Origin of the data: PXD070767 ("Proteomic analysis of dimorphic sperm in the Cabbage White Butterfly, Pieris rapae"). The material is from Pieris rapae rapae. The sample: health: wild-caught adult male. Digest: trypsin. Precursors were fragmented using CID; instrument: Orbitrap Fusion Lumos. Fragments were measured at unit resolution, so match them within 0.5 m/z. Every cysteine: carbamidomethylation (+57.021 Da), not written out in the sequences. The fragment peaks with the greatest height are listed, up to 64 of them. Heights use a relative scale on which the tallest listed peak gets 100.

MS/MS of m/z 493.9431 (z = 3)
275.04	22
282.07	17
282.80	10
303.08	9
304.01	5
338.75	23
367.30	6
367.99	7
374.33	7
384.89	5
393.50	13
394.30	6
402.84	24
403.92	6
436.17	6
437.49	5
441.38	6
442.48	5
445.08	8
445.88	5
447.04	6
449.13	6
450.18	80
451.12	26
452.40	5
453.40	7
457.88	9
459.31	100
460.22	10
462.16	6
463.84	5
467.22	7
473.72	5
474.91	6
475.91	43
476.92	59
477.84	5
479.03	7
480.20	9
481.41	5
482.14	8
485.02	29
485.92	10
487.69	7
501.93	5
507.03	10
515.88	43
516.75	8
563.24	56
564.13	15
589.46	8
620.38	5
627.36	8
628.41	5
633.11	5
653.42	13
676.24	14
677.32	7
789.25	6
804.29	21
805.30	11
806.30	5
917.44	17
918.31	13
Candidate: KVSTTDTAIIFQR
Posterior probability: 99%
Molecular formula: C65H110N18O21 | Theoretical neutral mass: 1478.8093 Da | Error: -1.2 ppm | Share of listed intensity explained: 53% | Bonds covered: 7 of 12 | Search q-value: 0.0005 | Protein match: TPPP family protein (PIBRA_LOCUS7890, A0A9P0XB11) | Residues: 50-62 | Measured neutral mass: 1478.807 Da | Residues whose order the peaks leave open: K1-T5, D6-T7
Annotation: y(4)^2 (282.07); y(2) (303.08); y(5)^2 (338.75); b(7)^2 (367.30); y(6)^2 (374.33); b(8)^2 (402.84); y(3) (450.18); y(3)+i (451.12); b(9)^2 (459.31); y(8)^2 (482.14); b(10)^2 (515.88); y(4) (563.24); y(4)+i (564.13); b(12)^2 (653.42); y(5) or y(12)^2 (676.24); b(8) (804.29); b(8)+i (805.30); b(9) (917.44)